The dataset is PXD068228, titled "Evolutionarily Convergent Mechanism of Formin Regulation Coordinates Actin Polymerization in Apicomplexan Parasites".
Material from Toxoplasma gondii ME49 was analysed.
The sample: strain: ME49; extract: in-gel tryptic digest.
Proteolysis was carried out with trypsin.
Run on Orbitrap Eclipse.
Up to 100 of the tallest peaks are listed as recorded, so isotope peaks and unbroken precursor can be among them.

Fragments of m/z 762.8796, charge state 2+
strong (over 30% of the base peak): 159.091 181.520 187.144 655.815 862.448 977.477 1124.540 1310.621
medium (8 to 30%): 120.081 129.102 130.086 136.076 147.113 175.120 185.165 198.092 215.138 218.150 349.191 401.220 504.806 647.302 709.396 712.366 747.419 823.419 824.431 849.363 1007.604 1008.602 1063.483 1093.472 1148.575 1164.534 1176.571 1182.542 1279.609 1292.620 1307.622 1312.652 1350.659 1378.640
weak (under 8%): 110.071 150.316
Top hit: TLWFDDRELMAK - 99%
Molecular formula: C69H105N17O20S
Error: +0.3 ppm
Bond coverage: 9 of 11
Species: Toxoplasma gondii
Measured neutral mass: 1523.745 Da
Peak assignments:
m/z 120.081: F immonium
m/z 129.102: y1-18
m/z 130.086: y1-17
m/z 147.113: y1
m/z 159.091: W immonium
m/z 187.144: a2
m/z 215.138: b2
m/z 218.150: y2
m/z 349.191: y3
m/z 401.220: b3
m/z 647.302: y10-17(2+)
m/z 655.815: y10(2+)
m/z 747.419: y6
m/z 862.448: y7
m/z 977.477: y8
m/z 1063.483: b8
m/z 1124.540: y9
m/z 1148.575: a9
m/z 1176.571: b9
m/z 1279.609: a10
m/z 1292.620: y10-18
m/z 1307.622: b10
m/z 1310.621: y10
m/z 1350.659: a11
m/z 1378.640: b11